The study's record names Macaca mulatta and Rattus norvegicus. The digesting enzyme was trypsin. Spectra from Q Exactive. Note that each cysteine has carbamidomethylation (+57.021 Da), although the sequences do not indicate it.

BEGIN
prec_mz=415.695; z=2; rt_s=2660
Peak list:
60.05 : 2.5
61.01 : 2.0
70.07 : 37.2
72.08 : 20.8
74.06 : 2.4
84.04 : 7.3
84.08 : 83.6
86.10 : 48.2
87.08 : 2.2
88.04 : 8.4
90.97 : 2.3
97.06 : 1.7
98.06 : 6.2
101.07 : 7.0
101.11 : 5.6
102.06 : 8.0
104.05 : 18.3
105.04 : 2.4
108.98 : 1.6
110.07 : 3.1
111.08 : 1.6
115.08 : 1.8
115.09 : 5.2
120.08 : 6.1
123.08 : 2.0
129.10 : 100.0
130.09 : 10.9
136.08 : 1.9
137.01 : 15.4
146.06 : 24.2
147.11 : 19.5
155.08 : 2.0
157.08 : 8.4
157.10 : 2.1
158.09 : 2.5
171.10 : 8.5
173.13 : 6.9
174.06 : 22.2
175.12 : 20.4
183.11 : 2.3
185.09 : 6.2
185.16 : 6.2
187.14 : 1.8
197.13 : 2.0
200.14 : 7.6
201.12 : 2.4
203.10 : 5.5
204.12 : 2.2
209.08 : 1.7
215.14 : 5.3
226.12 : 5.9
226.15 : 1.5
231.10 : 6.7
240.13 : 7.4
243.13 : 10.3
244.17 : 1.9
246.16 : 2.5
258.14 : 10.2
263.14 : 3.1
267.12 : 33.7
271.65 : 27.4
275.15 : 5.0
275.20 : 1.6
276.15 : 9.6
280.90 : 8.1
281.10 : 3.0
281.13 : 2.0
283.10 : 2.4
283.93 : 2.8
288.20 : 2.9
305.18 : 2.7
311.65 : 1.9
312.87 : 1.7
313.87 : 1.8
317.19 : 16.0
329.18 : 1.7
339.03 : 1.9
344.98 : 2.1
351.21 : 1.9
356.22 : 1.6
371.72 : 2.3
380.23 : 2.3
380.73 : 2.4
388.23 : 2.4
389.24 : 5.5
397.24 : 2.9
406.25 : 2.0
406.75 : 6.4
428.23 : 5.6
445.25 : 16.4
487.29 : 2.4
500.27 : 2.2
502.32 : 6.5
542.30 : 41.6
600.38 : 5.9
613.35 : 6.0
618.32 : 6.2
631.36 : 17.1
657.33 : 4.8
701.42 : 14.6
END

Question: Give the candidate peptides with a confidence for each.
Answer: [Acetyl]-MDPQAAR
Confidence: confident, 99%

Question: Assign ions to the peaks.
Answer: 175.12 is y1 +R, 246.16 is y2 +A, 317.19 is y3 +A, 445.25 is y4 +Q, 542.30 is y5 +P, 271.65 is y5^2+, 657.33 is y6 +D, 174.06 is b1 +[Acetyl]-M, 158.09 is y1-NH3, 428.23 is y4-NH3, 263.14 is y5-NH3^2+, 146.06 is a1, 70.07 is imm P, 84.04 is imm Q-NH3, 88.04 is imm D, 101.07 is imm Q, 104.05 is imm M